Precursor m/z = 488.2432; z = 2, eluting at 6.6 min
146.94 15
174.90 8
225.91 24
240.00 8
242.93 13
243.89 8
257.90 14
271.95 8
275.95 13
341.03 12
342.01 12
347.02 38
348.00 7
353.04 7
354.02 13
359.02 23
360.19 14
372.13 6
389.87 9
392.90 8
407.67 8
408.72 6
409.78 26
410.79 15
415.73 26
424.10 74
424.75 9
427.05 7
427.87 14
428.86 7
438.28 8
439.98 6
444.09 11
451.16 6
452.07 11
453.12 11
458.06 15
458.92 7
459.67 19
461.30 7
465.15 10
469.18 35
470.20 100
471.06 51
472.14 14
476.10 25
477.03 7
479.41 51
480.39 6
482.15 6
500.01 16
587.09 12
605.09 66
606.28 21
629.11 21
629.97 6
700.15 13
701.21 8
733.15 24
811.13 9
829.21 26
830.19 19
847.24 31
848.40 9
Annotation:
- y1, 146.94
- y2, 275.95
- y3, 347.02
- y4, 476.10
- y5, 605.09
- y6, 733.15
- y7, 847.24
- y7^2+, 424.10
- y8^2+, 459.67
- b3, 242.93
- b5, 500.01
- b6, 629.11
- b7, 700.15
- b8, 829.21
- y4-H2O, 458.06
- y5-H2O, 587.09
- b3-NH3, 225.91
- b4-H2O, 353.04
- b4-NH3, 354.02
- b5-H2O, 482.15
- b8-H2O, 811.13
- precursor-H2O^2+, 479.41
- y4 13C, 477.03
- y5 13C, 606.28
- b6 13C, 629.97
- y7 13C, 848.40
Suggested sequence: GANKEEAEK (prob. 99%)
PTMs: none
Calculated monoisotopic mass: 974.4669 Da
Precursor error: +5.1 ppm
Precursor neutral mass: 974.472 Da
Order taken from the database: none

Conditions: Sampled organism(s): Escherichia coli. Sample details: material: cells. Peptides were generated by digestion with trypsin. Which instrument and fragmentation? LTQ Orbitrap Elite and CID. The fragment scans are low resolution (about ±0.5 m/z).